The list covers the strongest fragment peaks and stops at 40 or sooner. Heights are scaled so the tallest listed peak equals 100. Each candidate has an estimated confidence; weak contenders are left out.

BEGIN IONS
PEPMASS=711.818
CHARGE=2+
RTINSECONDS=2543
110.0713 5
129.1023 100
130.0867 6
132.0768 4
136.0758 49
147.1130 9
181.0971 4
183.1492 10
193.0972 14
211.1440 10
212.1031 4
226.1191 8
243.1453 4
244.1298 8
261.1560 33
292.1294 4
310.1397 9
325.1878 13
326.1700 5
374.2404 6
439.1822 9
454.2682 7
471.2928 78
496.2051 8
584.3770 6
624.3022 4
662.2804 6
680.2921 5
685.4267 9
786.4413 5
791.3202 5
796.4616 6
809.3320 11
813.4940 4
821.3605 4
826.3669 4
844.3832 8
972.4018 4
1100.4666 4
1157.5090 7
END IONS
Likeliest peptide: STNEAVEWMNNK (confidence 90%)
Modified residues: none | Share of listed intensity explained: 33% | Bond coverage: 3 of 11 | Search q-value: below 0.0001 | From protein: Heat shock 70 kDa protein 4 (HSPA4, G1SV05) | Position in protein: 734-745 | Taxon: Oryctolagus cuniculus | Measured neutral mass: 1421.621 Da
Assignments:
147.1130 → y1+
261.1560 → y2+
821.3605 → y6+
129.1023 → y1-H2O+
130.0867 → y1-NH3+
243.1453 → y2-H2O+
244.1298 → y2-NH3+
Probable second peptide in the scan: GYKPPDEGPSEYQTIPLNK (3+), giving y3+ 374.2404, y4+ 471.2928, y5+ 584.3770, y6+ 685.4267, b8+ 844.3832, b11+ 1157.5090

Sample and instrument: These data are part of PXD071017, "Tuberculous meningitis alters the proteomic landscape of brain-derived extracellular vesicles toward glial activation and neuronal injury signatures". Sample species: Oryctolagus cuniculus. Conditions of this sample: material: brain-derived extracellular vesicles. Digestion enzyme: trypsin. These spectra were measured on Orbitrap Exploris 240.